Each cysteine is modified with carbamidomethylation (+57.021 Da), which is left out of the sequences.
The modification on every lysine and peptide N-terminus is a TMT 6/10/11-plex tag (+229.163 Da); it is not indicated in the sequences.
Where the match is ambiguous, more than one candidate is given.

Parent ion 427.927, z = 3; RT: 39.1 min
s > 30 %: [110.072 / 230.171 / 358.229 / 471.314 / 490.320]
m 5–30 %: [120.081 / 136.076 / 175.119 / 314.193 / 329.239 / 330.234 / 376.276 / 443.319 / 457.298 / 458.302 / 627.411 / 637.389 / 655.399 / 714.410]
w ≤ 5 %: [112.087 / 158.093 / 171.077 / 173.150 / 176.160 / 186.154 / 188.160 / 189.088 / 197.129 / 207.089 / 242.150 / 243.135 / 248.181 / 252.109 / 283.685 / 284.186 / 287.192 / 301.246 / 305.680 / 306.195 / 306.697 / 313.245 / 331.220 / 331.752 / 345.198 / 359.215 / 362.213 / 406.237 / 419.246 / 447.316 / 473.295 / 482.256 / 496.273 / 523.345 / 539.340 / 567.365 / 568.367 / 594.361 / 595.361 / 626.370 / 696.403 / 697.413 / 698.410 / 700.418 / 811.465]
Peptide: GALPSHNK
Estimated confidence: very high, 99%
Mods: only the fixed ones
Theoretical neutral mass: 1280.7607 Da
Share of listed intensity explained: 71%
Backbone bonds with an ion: 7 of 7
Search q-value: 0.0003
Neutral mass: 1280.759 Da
Stretches of unproven order: none
Assignments:
  110.07 immonium H
  230.17 cleaved tag
  252.11 int. HN
  287.19 b1+
  305.68 y3-NH3++
  314.19 y3++
  330.23 a2+
  358.23 b2+
  376.28 y1+
  406.24 y5++
  443.32 a3+
  471.31 b3+
  473.30 y2-NH3+
  490.32 y2+
  568.37 b4+
  637.39 b5-H2O+
  655.40 b5+
  696.40 y4-H2O+
  714.41 y4+
  811.47 y5+

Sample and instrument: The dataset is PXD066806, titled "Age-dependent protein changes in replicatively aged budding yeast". Derived from Saccharomyces cerevisiae. The proteins had been digested by trypsin. These spectra were measured on Q Exactive.